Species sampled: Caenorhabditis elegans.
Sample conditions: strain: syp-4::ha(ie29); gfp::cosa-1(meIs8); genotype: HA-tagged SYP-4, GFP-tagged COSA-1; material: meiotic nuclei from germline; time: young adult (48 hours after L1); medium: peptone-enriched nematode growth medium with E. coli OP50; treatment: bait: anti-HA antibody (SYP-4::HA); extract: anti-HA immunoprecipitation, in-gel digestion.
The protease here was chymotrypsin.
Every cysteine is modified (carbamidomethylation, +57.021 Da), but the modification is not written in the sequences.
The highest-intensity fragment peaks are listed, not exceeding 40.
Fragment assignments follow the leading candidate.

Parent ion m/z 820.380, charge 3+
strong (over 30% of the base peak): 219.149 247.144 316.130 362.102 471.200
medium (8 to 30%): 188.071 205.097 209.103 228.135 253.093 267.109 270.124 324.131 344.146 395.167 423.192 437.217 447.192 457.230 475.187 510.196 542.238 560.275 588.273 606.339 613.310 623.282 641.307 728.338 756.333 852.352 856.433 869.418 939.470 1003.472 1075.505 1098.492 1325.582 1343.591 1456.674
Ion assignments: 219.149 is a2, 316.130 is y2-H2O, 247.144 is b2, 471.200 is y3, 939.470 is y8-CH4SO, 267.109 is internal HE, 1098.492 is b10, 641.307 is b6, 728.338 is y6, 756.333 is b7, 1343.591 is b13, 209.103 is internal AH, 856.433 is y7, 869.418 is b8, 542.238 is y4, 324.131 is internal DAH, 613.310 is a6, 253.093 is internal HD, 1456.674 is b14, 205.097 is y1, 1325.582 is b13-H2O, 437.217 is internal AHDL, 1003.472 is y8, 228.135 is internal LN, 395.167 is internal ADAH
Matches:
- FVADAHDLNDTSGIM[Oxidation]KSVAHEW - high, 99%
PTMs: oxidation on M15; Formula: C107H159N29O36S; Calculated monoisotopic mass: 2458.1223 Da; Share of listed intensity explained: 69%; Bonds covered: 12 of 21; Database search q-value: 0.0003; Observed mass: 2458.118 Da; Residues whose order the peaks leave open: F1-V2, A3-H6, N9-D10, T11-G13, S17-V18, H20-E21